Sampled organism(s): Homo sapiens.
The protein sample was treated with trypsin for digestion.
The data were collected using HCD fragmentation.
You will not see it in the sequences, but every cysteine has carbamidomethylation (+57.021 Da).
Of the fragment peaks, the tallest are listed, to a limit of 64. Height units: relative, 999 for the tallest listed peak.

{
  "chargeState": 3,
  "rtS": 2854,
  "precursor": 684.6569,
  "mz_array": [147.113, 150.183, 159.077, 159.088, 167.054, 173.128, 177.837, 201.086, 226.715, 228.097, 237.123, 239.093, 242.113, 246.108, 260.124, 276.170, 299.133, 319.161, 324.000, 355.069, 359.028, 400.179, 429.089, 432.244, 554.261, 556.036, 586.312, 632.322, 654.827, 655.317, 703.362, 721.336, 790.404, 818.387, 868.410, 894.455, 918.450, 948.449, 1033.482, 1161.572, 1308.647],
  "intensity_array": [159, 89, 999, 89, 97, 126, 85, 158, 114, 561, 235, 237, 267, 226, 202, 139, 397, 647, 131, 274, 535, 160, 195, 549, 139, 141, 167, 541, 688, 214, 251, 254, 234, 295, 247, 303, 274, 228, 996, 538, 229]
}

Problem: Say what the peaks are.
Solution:
- y1 +K, 147.113
- y3 +GD, 319.161
- y4 +I, 432.244
- y6 +AE, 632.322
- y7 +A, 703.362
- y8 +S, 790.404
- y9 +Q, 918.450
- y10 +D, 1033.482
- y11 +K, 1161.572
- y12 +F, 1308.647
- y12^2, 654.827
- y15^2 +TYY, 868.410
- b2 +SA, 159.077
- b3 +S, 246.108
- b3-H2O, 228.097
- b4-H2O, 299.133
- b5-H2O, 400.179
- int AE, 201.086
- int SAT-H2O, 242.113
- int SAT, 260.124
- int FK, 276.170
- int YFKD, 554.261

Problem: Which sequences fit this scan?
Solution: SASATYYFKDQSAAEIGDK, near certain